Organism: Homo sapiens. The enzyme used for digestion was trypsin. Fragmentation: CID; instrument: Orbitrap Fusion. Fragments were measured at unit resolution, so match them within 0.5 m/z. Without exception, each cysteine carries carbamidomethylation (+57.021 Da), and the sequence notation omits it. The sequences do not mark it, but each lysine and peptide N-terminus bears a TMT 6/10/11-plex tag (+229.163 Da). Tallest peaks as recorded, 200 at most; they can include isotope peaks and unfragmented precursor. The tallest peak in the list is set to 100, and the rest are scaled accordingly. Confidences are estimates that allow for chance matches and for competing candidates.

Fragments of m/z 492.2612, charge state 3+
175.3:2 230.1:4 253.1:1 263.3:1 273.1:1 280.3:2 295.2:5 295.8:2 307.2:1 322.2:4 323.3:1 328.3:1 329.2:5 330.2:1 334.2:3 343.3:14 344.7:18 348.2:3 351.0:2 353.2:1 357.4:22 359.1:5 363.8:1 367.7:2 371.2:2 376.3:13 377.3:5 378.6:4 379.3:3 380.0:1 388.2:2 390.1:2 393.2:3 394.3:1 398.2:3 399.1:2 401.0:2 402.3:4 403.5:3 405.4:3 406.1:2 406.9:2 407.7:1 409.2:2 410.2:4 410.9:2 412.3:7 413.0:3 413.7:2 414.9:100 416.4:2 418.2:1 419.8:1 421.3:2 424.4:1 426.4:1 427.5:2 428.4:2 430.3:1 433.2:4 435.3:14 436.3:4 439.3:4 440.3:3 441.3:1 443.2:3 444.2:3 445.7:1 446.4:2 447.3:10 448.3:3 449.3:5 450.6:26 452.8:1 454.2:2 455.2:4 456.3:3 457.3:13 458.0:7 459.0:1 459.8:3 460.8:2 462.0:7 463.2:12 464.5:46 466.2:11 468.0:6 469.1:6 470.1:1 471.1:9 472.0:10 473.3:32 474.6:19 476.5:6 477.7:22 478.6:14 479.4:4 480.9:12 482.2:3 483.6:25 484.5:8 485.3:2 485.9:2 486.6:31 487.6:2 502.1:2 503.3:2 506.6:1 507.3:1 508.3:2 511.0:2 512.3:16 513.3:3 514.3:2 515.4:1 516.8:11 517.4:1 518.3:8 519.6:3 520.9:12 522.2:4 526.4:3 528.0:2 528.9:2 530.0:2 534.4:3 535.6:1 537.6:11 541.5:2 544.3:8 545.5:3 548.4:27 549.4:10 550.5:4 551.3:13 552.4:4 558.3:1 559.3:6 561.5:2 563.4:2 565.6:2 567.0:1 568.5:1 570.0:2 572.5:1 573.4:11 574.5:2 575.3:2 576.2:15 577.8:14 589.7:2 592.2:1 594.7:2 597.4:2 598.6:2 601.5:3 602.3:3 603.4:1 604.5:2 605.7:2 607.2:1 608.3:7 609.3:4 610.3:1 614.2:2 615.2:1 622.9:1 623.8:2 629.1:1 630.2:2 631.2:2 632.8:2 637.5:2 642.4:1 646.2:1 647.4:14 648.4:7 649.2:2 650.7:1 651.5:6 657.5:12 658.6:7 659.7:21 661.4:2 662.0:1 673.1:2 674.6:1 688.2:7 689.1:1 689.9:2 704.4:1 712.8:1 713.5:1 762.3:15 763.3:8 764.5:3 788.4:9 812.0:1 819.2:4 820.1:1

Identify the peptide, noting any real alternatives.
CGEHDVLIFR
Confidence: confident

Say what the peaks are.
y2 (322.2); b4²⁺ (357.4); b5²⁺ (414.9); y3 (435.3); y3 isotope (436.3); b2 (447.3); b2 isotope (448.3); y7²⁺ (450.6); b6²⁺ (464.5); precursor-H2O³⁺ (486.6); b7²⁺ (520.9); y4 (548.4); y4 isotope (549.4); b3 (576.2); b8²⁺ (577.8); y5 (647.4); y5 isotope (648.4); y6 (762.3); y6 isotope (763.3)

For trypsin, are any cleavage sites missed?
Zero missed sites.